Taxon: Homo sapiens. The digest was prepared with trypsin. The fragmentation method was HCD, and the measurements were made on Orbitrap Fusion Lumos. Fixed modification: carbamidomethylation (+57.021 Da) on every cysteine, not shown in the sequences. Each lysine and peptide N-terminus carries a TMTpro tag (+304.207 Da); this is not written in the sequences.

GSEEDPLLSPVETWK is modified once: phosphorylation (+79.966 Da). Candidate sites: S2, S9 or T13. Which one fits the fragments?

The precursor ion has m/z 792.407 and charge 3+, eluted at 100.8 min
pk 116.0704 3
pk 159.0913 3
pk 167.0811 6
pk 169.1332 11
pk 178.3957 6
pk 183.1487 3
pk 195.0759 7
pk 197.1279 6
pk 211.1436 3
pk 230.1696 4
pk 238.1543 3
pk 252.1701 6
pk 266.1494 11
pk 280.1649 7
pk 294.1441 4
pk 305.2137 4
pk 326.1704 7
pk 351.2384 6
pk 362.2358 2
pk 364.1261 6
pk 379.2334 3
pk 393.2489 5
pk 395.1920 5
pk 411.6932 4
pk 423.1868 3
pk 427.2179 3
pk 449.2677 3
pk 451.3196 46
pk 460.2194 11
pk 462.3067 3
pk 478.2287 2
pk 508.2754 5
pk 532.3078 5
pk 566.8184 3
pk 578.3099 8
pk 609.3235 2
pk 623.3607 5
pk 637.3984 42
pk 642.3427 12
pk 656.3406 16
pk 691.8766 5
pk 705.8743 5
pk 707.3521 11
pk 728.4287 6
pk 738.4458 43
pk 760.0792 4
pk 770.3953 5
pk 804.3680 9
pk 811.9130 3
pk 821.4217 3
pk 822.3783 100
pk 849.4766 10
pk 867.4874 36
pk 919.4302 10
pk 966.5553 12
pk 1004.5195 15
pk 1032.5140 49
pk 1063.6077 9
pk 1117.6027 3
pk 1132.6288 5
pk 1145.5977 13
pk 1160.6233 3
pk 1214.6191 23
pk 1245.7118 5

The answer is S9, corresponding to GSEEDPLLS(ph)PVETWK. Localization to S9 is in line with y3 at 738.4458, y4 at 867.4874 and y5 at 966.5553; localization to T13 is not. Ion evidence (b5 at 822.3783, b7 at 1032.5140 and b8 at 1145.5977) fits S9, not S2.

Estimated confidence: 99%
Peak labels: 159.0913 imm. W, 169.1332 PV-CO internal, 183.1487 PL-CO internal, 197.1279 PV internal, 211.1436 PL internal, 305.2137 whole tag, 326.1704 DPL internal, 362.2358 b1, 364.1261 S(ph)PV internal, 427.2179 PVET internal, 449.2677 b2, 451.3196 y1, 532.3078 y6++, 566.8184 y7-H3PO4++, 578.3099 b3, 623.3607 y8-H3PO4++, 637.3984 y2, 707.3521 b4, 728.4287 y10-H3PO4++, 738.4458 y3, 804.3680 b5-H2O, 822.3783 b5, 849.4766 y4-H2O, 867.4874 y4, 919.4302 b6, 966.5553 y5, 1004.5195 a7, 1032.5140 b7, 1063.6077 y6, 1117.6027 a8, 1132.6288 y7-H3PO4, 1145.5977 b8, 1214.6191 b9-H3PO4, 1245.7118 y8-H3PO4